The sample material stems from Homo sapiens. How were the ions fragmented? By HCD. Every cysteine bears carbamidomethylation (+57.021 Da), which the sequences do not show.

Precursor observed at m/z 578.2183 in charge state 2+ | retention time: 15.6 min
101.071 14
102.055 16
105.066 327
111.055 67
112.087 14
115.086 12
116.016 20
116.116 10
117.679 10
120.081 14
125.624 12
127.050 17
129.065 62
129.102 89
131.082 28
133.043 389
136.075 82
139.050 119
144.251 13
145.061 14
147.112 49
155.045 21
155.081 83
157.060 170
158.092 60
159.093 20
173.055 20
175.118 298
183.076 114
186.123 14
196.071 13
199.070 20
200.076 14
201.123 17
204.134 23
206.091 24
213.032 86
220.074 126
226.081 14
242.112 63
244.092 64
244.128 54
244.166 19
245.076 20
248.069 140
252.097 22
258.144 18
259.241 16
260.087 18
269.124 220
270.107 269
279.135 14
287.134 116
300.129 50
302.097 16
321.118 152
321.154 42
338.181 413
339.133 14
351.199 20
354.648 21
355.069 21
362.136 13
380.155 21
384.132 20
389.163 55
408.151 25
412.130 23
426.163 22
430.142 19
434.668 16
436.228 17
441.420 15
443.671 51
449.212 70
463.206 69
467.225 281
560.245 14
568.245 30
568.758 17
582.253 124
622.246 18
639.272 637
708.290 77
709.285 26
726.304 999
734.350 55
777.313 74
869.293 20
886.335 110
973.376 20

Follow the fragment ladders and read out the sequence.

Precursor m/z 578.2183, charge 2+, neutral mass 1154.422 Da.

y fragments, read from the C-terminus, starting with one water and one proton (19.018):
y1 175.118: +156.100 = R
y2 338.181: +163.063 = Y
y3 467.225: +129.044 = E
y4 582.253: +115.028 = D
y5 639.272: +57.019 = G
y6 726.304: +87.032 = S
y7 886.335: +160.031 = C(+57.02)
y8 973.376: +87.041 = S
Intact peptide (MH+) less the final y ion: 182.05 = unidentified residues

b ladder from the N-terminus, baseline proton = 1.007:
b ion 183.076: +182.069 = unidentified residues
b ion 270.107: +87.031 = S
b ion 430.142: +160.035 = C(+57.02)

That gives <182.069>SCSGDEYR; these steps do not settle the rest.

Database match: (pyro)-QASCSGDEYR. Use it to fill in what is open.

(pyro)-QA weighs 182.069, for the gap of 182.069.
Whole peptide: calculated 1154.430 Da, measured 1154.422.

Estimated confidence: 90%
Peak identities:
175.118 y1
338.181 y2
467.225 y3
582.253 y4
639.272 y5
726.304 y6
886.335 y7
443.671 y7 2+
973.376 y8
183.076 b2
270.107 b3
430.142 b4
158.092 y1-NH3
321.154 y2-NH3
449.212 y3-H2O
622.246 y5-NH3
708.290 y6-H2O
709.285 y6-NH3
354.648 y6-H2O 2+
434.668 y7-H2O 2+
252.097 b3-H2O
412.130 b4-H2O
155.081 a2
242.112 a3
127.050 int. SG-H2O
145.061 int. SG
173.055 int. GD
220.074 int. SC-CO
245.076 int. DE
248.069 int. SC
260.087 int. SGD
302.097 int. GDE
101.071 immonium Q
102.055 immonium E
112.087 immonium R-NH3
133.043 immonium C(cam)
136.075 immonium Y